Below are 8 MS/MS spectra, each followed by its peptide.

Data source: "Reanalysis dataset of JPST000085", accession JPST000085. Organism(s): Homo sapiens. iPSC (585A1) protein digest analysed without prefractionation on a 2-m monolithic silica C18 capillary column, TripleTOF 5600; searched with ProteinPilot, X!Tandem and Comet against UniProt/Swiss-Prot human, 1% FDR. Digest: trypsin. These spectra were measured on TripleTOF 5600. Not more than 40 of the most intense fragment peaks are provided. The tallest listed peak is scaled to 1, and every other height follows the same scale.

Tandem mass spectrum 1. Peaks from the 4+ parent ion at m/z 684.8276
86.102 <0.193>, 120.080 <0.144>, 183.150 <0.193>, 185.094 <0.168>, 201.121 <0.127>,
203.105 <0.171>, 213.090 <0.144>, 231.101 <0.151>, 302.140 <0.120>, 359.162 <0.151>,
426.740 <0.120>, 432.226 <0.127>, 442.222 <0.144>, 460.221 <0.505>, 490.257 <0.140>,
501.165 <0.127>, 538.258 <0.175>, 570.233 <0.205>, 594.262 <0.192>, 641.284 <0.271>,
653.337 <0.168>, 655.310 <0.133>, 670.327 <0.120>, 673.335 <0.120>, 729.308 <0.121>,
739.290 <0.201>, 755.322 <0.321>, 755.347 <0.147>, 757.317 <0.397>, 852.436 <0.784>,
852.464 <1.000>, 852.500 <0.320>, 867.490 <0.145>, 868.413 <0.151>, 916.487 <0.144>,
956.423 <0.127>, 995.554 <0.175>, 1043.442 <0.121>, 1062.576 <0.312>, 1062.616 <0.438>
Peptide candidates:
* TEAYEYAQSLGAETC[Carbamidomethyl]PLPSFQVFK - 0.90
PTMs: carbamidomethylation on C15; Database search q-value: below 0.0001; Protein match: Protein transport protein Sec16A (SEC16A, O15027); Protein's organism: Homo sapiens; Observed mass: 2735.281 Da
Peak labels:
86.102 <0.193> none, 120.080 <0.144> imm(F), 183.150 <0.193> none, 185.094 <0.168> none, 201.121 <0.127> none,
203.105 <0.171> a2, 213.090 <0.144> b2-H2O, 231.101 <0.151> b2, 302.140 <0.120> b3, 359.162 <0.151> internal GAET,
426.740 <0.120> y7 2+, 432.226 <0.127> none, 442.222 <0.144> none, 460.221 <0.505> none, 490.257 <0.140> none,
501.165 <0.127> none, 538.258 <0.175> none, 570.233 <0.205> none, 594.262 <0.192> none, 641.284 <0.271> none,
653.337 <0.168> y11-H2O 2+, 655.310 <0.133> none, 670.327 <0.120> none, 673.335 <0.120> none, 729.308 <0.121> none,
739.290 <0.201> b6-H2O, 755.322 <0.321> none, 755.347 <0.147> none, 757.317 <0.397> b6, 852.436 <0.784> none,
852.464 <1.000> y7, 852.500 <0.320> none, 867.490 <0.145> none, 868.413 <0.151> none, 916.487 <0.144> none,
956.423 <0.127> b8, 995.554 <0.175> none, 1043.442 <0.121> b9, 1062.576 <0.312> none, 1062.616 <0.438> y9

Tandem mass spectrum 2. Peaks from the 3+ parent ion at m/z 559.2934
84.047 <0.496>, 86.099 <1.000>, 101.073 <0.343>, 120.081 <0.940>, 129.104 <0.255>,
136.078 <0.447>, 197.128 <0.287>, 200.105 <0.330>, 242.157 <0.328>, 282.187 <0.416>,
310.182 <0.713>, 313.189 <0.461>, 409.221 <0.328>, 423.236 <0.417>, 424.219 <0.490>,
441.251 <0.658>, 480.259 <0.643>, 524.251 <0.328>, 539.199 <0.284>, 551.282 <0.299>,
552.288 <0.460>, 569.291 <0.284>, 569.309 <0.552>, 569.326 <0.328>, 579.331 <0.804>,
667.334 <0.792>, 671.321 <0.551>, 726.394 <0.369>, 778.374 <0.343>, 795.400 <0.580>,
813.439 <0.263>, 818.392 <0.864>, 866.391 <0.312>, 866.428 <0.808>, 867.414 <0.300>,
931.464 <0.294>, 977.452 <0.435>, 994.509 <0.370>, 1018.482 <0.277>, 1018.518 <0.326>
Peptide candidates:
* QALQQLQAQLEDYK - 0.99
PTMs: none; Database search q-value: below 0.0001; Protein match: Cingulin (CGN, Q9P2M7); Protein's organism: Homo sapiens; Observed mass: 1674.858 Da
Peak labels:
84.047 <0.496> imm(E-H2O), 86.099 <1.000> imm(L/I), 101.073 <0.343> a1, 120.081 <0.940> none, 129.104 <0.255> y1-H2O,
136.078 <0.447> imm(Y), 197.128 <0.287> none, 200.105 <0.330> b2, 242.157 <0.328> none, 282.187 <0.416> none,
310.182 <0.713> y2, 313.189 <0.461> b3, 409.221 <0.328> none, 423.236 <0.417> b4-H2O, 424.219 <0.490> b4-NH3,
441.251 <0.658> b4, 480.259 <0.643> none, 524.251 <0.328> none, 539.199 <0.284> none, 551.282 <0.299> none,
552.288 <0.460> b5-NH3, 569.291 <0.284> none, 569.309 <0.552> b5, 569.326 <0.328> none, 579.331 <0.804> none,
667.334 <0.792> y5, 671.321 <0.551> none, 726.394 <0.369> none, 778.374 <0.343> y6-NH3, 795.400 <0.580> y6,
813.439 <0.263> none, 818.392 <0.864> none, 866.391 <0.312> none, 866.428 <0.808> y7, 867.414 <0.300> none,
931.464 <0.294> none, 977.452 <0.435> y8-NH3, 994.509 <0.370> y8, 1018.482 <0.277> none, 1018.518 <0.326> none

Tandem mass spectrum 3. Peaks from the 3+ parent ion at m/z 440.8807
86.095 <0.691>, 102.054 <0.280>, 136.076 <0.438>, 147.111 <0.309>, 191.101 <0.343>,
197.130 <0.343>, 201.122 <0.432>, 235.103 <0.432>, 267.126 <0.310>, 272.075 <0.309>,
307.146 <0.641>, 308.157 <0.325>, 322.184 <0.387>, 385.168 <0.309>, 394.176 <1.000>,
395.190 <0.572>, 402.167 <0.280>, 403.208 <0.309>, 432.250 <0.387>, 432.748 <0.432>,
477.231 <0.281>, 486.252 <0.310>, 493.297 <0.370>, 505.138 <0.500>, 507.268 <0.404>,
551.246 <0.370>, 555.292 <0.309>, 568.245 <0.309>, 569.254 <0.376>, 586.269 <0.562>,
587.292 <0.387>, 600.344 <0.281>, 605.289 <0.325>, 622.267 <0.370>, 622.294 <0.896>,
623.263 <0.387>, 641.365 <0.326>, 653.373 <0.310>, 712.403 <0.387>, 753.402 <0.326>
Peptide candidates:
* QC[Carbamidomethyl]LPSLDLSC[Carbamidomethyl]K - 0.98
PTMs: carbamidomethylation on C2 and carbamidomethylation on C10; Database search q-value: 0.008; Protein match: DNA-dependent protein kinase catalytic subunit (PRKDC, P78527); Protein's organism: Homo sapiens; Observed mass: 1319.620 Da
Peak labels:
86.095 <0.691> imm(L/I), 102.054 <0.280> none, 136.076 <0.438> none, 147.111 <0.309> y1, 191.101 <0.343> none,
197.130 <0.343> none, 201.122 <0.432> none, 235.103 <0.432> none, 267.126 <0.310> none, 272.075 <0.309> b2-NH3,
307.146 <0.641> y2, 308.157 <0.325> none, 322.184 <0.387> none, 385.168 <0.309> none, 394.176 <1.000> y3,
395.190 <0.572> none, 402.167 <0.280> none, 403.208 <0.309> none, 432.250 <0.387> none, 432.748 <0.432> none,
477.231 <0.281> none, 486.252 <0.310> none, 493.297 <0.370> none, 505.138 <0.500> none, 507.268 <0.404> y4,
551.246 <0.370> none, 555.292 <0.309> none, 568.245 <0.309> b5-H2O, 569.254 <0.376> none, 586.269 <0.562> b5,
587.292 <0.387> none, 600.344 <0.281> none, 605.289 <0.325> none, 622.267 <0.370> none, 622.294 <0.896> y5,
623.263 <0.387> none, 641.365 <0.326> none, 653.373 <0.310> none, 712.403 <0.387> none, 753.402 <0.326> none

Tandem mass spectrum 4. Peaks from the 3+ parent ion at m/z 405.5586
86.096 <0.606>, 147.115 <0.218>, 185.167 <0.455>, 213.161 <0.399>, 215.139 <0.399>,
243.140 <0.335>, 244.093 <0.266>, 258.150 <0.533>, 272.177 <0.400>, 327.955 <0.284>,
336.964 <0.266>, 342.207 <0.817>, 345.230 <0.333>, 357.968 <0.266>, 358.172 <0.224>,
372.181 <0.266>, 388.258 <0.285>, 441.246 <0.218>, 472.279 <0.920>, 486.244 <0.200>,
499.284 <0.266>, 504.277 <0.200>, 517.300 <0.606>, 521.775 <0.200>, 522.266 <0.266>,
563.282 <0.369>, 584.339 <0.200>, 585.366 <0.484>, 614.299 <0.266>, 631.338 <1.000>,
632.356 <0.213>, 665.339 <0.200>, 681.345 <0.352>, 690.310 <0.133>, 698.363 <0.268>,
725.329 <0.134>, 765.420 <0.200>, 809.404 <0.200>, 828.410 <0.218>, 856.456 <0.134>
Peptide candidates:
* VLELENELQK - 0.99
PTMs: none; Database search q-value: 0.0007; Protein match: Huntingtin-interacting protein 1 (HIP1, O00291); Protein's organism: Homo sapiens; Observed mass: 1213.654 Da
Peak labels:
86.096 <0.606> imm(L/I), 147.115 <0.218> y1, 185.167 <0.455> a2, 213.161 <0.399> b2, 215.139 <0.399> none,
243.140 <0.335> none, 244.093 <0.266> internal EN, 258.150 <0.533> y2-NH3, 272.177 <0.400> none, 327.955 <0.284> none,
336.964 <0.266> none, 342.207 <0.817> b3, 345.230 <0.333> none, 357.968 <0.266> none, 358.172 <0.224> none,
372.181 <0.266> y6-NH3 2+, 388.258 <0.285> y3, 441.246 <0.218> none, 472.279 <0.920> none, 486.244 <0.200> none,
499.284 <0.266> y4-H2O, 504.277 <0.200> none, 517.300 <0.606> y4, 521.775 <0.200> none, 522.266 <0.266> none,
563.282 <0.369> none, 584.339 <0.200> b5, 585.366 <0.484> none, 614.299 <0.266> none, 631.338 <1.000> y5,
632.356 <0.213> none, 665.339 <0.200> none, 681.345 <0.352> b6-NH3, 690.310 <0.133> none, 698.363 <0.268> b6,
725.329 <0.134> none, 765.420 <0.200> none, 809.404 <0.200> b7-H2O, 828.410 <0.218> none, 856.456 <0.134> y7-NH3

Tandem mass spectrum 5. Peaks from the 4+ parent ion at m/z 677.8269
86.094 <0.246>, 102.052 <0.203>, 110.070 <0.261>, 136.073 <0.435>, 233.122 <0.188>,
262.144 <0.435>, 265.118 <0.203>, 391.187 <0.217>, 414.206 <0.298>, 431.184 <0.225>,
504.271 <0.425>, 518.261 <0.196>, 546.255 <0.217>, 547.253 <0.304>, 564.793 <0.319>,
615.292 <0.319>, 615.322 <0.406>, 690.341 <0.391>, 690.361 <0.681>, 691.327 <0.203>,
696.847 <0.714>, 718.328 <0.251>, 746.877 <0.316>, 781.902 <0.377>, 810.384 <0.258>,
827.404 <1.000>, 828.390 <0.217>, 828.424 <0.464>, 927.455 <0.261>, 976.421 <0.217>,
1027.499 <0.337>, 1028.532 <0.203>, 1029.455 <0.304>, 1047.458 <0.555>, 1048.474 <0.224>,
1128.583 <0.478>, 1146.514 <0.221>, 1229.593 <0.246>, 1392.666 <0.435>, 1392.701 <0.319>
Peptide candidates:
* DGPYITAEEAVAVYTTTVHWLESR - 0.99
PTMs: none; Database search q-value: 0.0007; Protein match: Pre-mRNA-processing-splicing factor 8 (PRPF8, Q6P2Q9); Protein's organism: Homo sapiens; Observed mass: 2707.278 Da
Peak labels:
86.094 <0.246> imm(L/I), 102.052 <0.203> none, 110.070 <0.261> imm(H), 136.073 <0.435> imm(Y), 233.122 <0.188> none,
262.144 <0.435> none, 265.118 <0.203> internal YT, 391.187 <0.217> y3, 414.206 <0.298> y6 2+, 431.184 <0.225> none,
504.271 <0.425> y4, 518.261 <0.196> a5, 546.255 <0.217> b5, 547.253 <0.304> none, 564.793 <0.319> y9 2+,
615.292 <0.319> none, 615.322 <0.406> y10 2+, 690.341 <0.391> a7, 690.361 <0.681> y5, 691.327 <0.203> none,
696.847 <0.714> y11 2+, 718.328 <0.251> b7, 746.877 <0.316> none, 781.902 <0.377> y13 2+, 810.384 <0.258> y6-NH3,
827.404 <1.000> y6, 828.390 <0.217> none, 828.424 <0.464> none, 927.455 <0.261> none, 976.421 <0.217> b9,
1027.499 <0.337> none, 1028.532 <0.203> none, 1029.455 <0.304> b10-H2O, 1047.458 <0.555> b10, 1048.474 <0.224> none,
1128.583 <0.478> y9, 1146.514 <0.221> b11, 1229.593 <0.246> none, 1392.666 <0.435> none, 1392.701 <0.319> y11

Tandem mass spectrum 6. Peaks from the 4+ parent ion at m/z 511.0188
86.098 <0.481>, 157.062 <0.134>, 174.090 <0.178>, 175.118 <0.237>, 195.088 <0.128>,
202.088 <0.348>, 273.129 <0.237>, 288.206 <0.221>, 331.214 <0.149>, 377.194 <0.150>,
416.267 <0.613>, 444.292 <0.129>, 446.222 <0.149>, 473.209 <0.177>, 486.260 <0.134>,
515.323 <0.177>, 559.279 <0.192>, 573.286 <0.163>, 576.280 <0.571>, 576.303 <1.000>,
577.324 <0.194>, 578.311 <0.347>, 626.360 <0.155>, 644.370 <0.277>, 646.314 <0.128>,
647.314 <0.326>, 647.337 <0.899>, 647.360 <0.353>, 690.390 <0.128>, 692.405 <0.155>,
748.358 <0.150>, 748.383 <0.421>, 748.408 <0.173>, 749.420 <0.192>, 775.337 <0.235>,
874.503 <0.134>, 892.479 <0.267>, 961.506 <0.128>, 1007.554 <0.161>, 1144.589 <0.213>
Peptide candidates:
* NSAEAIIHGLSSLTAC[Carbamidomethyl]QLR - 0.90
PTMs: carbamidomethylation on C16; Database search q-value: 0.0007; Protein match: Telomeric repeat-binding factor 1 (TERF1, P54274); Protein's organism: Homo sapiens; Observed mass: 2040.046 Da
Peak labels:
86.098 <0.481> imm(L/I), 157.062 <0.134> none, 174.090 <0.178> a2, 175.118 <0.237> y1, 195.088 <0.128> none,
202.088 <0.348> none, 273.129 <0.237> none, 288.206 <0.221> y2, 331.214 <0.149> none, 377.194 <0.150> none,
416.267 <0.613> y3, 444.292 <0.129> none, 446.222 <0.149> none, 473.209 <0.177> b5, 486.260 <0.134> none,
515.323 <0.177> none, 559.279 <0.192> none, 573.286 <0.163> none, 576.280 <0.571> none, 576.303 <1.000> y4,
577.324 <0.194> none, 578.311 <0.347> none, 626.360 <0.155> none, 644.370 <0.277> none, 646.314 <0.128> none,
647.314 <0.326> none, 647.337 <0.899> y5, 647.360 <0.353> none, 690.390 <0.128> none, 692.405 <0.155> none,
748.358 <0.150> none, 748.383 <0.421> y6, 748.408 <0.173> none, 749.420 <0.192> none, 775.337 <0.235> none,
874.503 <0.134> none, 892.479 <0.267> none, 961.506 <0.128> none, 1007.554 <0.161> none, 1144.589 <0.213> none

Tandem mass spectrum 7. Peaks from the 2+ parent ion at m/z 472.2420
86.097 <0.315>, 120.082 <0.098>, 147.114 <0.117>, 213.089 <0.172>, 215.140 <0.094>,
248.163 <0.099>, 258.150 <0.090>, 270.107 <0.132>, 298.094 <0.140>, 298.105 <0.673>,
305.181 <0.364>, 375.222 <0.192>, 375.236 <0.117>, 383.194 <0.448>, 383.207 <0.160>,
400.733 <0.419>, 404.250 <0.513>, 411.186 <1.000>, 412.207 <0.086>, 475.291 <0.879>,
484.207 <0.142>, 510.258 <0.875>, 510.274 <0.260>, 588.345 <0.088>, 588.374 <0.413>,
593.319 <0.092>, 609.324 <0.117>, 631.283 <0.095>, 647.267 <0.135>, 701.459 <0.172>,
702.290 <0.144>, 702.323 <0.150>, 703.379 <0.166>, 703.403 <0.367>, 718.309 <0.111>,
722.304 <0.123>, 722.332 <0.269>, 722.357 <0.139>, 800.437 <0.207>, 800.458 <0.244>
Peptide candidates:
* [Gln->pyro-Glu]-QEDIAVTGK - 0.99
PTMs: cyclisation to pyroglutamate on the N-terminus; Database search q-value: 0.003; Protein match: Deubiquitinating protein VCPIP1 (VCPIP1, Q96JH7); Protein's organism: Homo sapiens; Observed mass: 942.469 Da
Peak labels:
86.097 <0.315> imm(L/I), 120.082 <0.098> none, 147.114 <0.117> y1, 213.089 <0.172> a2, 215.140 <0.094> none,
248.163 <0.099> none, 258.150 <0.090> none, 270.107 <0.132> none, 298.094 <0.140> none, 298.105 <0.673> none,
305.181 <0.364> y3, 375.222 <0.192> none, 375.236 <0.117> none, 383.194 <0.448> none, 383.207 <0.160> none,
400.733 <0.419> none, 404.250 <0.513> y4, 411.186 <1.000> none, 412.207 <0.086> none, 475.291 <0.879> y5,
484.207 <0.142> none, 510.258 <0.875> none, 510.274 <0.260> none, 588.345 <0.088> none, 588.374 <0.413> y6,
593.319 <0.092> none, 609.324 <0.117> none, 631.283 <0.095> none, 647.267 <0.135> none, 701.459 <0.172> none,
702.290 <0.144> none, 702.323 <0.150> none, 703.379 <0.166> none, 703.403 <0.367> y7, 718.309 <0.111> none,
722.304 <0.123> none, 722.332 <0.269> b7-H2O, 722.357 <0.139> none, 800.437 <0.207> none, 800.458 <0.244> none

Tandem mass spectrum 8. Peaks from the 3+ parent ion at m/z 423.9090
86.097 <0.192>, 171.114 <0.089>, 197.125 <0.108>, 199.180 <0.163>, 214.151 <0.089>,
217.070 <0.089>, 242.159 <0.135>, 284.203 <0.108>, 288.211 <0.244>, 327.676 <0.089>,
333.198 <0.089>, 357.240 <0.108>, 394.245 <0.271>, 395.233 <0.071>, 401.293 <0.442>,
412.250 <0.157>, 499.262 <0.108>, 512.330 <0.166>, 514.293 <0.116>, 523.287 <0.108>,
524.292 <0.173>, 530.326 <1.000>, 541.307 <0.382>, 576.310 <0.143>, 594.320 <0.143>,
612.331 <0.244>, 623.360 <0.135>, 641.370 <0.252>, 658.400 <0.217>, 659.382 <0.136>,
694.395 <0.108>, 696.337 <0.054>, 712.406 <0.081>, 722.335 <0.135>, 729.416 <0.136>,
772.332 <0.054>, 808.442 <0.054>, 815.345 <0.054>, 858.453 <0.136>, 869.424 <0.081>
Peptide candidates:
* QIAVEAQEILR - 0.99
PTMs: none; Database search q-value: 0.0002; Protein match: Flotillin-2 (FLOT2, Q14254); Protein's organism: Homo sapiens; Observed mass: 1268.705 Da
Peak labels:
86.097 <0.192> imm(L/I), 171.114 <0.089> none, 197.125 <0.108> none, 199.180 <0.163> none, 214.151 <0.089> a2,
217.070 <0.089> none, 242.159 <0.135> none, 284.203 <0.108> none, 288.211 <0.244> none, 327.676 <0.089> none,
333.198 <0.089> none, 357.240 <0.108> none, 394.245 <0.271> b4-H2O, 395.233 <0.071> b4-NH3, 401.293 <0.442> y3,
412.250 <0.157> b4, 499.262 <0.108> none, 512.330 <0.166> none, 514.293 <0.116> none, 523.287 <0.108> b5-H2O,
524.292 <0.173> none, 530.326 <1.000> y4, 541.307 <0.382> b5, 576.310 <0.143> none, 594.320 <0.143> b6-H2O,
612.331 <0.244> b6, 623.360 <0.135> none, 641.370 <0.252> y5-NH3, 658.400 <0.217> y5, 659.382 <0.136> none,
694.395 <0.108> none, 696.337 <0.054> none, 712.406 <0.081> y6-NH3, 722.335 <0.135> none, 729.416 <0.136> y6,
772.332 <0.054> none, 808.442 <0.054> none, 815.345 <0.054> none, 858.453 <0.136> y7, 869.424 <0.081> b8